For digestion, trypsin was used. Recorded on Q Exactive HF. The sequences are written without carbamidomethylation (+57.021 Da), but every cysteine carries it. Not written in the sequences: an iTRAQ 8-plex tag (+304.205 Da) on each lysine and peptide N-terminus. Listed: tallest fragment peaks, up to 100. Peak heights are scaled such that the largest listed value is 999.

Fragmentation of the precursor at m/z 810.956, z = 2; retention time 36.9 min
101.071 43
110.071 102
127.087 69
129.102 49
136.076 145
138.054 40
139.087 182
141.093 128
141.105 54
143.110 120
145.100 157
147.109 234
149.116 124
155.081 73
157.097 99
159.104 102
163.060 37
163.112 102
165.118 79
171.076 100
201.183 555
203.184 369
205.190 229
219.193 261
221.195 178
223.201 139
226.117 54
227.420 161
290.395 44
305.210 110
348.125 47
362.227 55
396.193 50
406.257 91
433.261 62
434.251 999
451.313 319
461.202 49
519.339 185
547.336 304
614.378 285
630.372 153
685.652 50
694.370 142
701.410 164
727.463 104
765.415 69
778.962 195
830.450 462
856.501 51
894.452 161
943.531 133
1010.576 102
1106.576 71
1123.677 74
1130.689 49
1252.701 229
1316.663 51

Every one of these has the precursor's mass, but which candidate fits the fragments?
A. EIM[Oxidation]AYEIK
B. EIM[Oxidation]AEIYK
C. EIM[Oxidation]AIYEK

EIM[Oxidation]AEIYK, choice B.

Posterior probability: 99%
Assigned peaks: 451.313 y1; 614.378 y2; 727.463 y3; 856.501 y4; 434.251 b1; 547.336 b2; 694.370 b3; 765.415 b4; 894.452 b5; 1010.576 y6-CH4SO; 630.372 b3-CH4SO; 701.410 b4-CH4SO; 830.450 b5-CH4SO; 943.531 b6-CH4SO; 406.257 a1; 519.339 a2; 778.962 p-CH4SO++; 461.202 internal-IM[Oxidation]AE; 136.076 immonium Y; 305.210 cleaved tag